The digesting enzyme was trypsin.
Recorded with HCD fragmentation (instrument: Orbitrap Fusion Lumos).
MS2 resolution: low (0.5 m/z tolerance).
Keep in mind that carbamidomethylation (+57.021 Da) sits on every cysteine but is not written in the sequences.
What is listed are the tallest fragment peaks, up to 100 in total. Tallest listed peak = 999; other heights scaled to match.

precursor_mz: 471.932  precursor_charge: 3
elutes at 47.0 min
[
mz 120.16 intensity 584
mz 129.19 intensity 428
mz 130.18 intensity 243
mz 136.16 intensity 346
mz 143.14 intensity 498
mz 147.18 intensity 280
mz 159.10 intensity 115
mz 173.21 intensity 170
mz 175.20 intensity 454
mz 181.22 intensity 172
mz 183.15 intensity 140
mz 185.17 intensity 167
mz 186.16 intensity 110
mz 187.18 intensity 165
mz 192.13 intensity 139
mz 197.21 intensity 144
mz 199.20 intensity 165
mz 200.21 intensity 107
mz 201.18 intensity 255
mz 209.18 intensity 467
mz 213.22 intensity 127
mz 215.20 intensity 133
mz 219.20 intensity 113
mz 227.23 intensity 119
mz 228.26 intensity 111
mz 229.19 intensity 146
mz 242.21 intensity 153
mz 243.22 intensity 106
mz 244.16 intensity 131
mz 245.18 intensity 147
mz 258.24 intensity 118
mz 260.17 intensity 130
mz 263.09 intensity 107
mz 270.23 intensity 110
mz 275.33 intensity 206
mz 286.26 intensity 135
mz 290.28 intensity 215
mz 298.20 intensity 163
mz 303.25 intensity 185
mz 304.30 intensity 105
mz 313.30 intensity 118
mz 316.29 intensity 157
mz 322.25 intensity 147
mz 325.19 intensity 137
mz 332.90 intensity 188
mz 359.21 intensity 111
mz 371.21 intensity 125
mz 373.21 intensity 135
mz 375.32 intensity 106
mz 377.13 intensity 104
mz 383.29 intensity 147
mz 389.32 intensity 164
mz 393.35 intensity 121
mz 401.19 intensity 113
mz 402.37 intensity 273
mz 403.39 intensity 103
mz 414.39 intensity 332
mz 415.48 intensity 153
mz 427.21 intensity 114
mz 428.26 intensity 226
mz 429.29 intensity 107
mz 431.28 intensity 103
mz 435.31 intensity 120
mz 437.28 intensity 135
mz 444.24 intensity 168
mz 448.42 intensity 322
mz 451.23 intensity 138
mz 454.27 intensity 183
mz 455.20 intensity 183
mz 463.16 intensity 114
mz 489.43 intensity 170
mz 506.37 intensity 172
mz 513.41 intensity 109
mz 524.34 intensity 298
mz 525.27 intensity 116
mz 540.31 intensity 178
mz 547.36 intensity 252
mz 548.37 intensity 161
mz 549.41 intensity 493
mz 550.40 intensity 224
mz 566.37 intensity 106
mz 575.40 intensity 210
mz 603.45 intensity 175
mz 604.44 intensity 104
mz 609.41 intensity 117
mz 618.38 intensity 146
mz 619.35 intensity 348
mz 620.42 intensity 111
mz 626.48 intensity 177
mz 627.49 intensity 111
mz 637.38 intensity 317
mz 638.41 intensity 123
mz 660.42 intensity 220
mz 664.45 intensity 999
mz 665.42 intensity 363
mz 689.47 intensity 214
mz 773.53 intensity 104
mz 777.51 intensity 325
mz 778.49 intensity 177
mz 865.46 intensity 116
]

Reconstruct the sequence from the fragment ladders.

Precursor: m/z 471.932; charge: 3+; neutral mass: 1412.774 Da.

The y ions, taken from the C-terminus, build up from water plus a proton (19.018):
y1 175.20: +156.18 = R
y2 303.25: +128.05 = K/Q
y3 402.37: +99.12 = V
y4 549.41: +147.04 = F
y5 664.45: +115.04 = D
y6 777.51: +113.06 = L/I
Remaining mass between the last y ion and MH+: 636.27 = residues not identified by this step

The b ions, taken from the N-terminus, build up from a proton (1.007):
b2 209.18: +208.17 = a gap (could be A + H, in either order)
b3 322.25: +113.07 = L/I
b4 437.28: +115.03 = D
b5 524.34: +87.06 = S
b6 637.38: +113.04 = L/I
b8 865.46: +228.08 = a gap (could be D + L/I, or E + V, or M + P, or N + N, in either order)

Sequence with mass gaps: <208.17>LDSLLDFV(K/Q)R. Read L as L or I.

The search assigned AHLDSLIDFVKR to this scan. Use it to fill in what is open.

- AH: calculated 208.096, observed 208.17
Whole peptide: calculated 1412.778 Da, measured 1412.774.

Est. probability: 0.99
Marked peaks: immonium F at 120.16; y1 at 175.20; b2 at 209.18; y2-NH3 at 286.26; y2 at 303.25; b3 at 322.25; y6^2 at 389.32; y3 at 402.37; y3 M+1 at 403.39; b4 at 437.28; y11^3 at 448.42; y8^2 at 489.43; b5 at 524.34; b5 M+1 at 525.27; y4 at 549.41; y4 M+1 at 550.40; y10^2 at 603.45; b6-H2O at 619.35; b6 at 637.38; b6 M+1 at 638.41; y5 at 664.45; y5 M+1 at 665.42; y6 at 777.51; y6 M+1 at 778.49; b8 at 865.46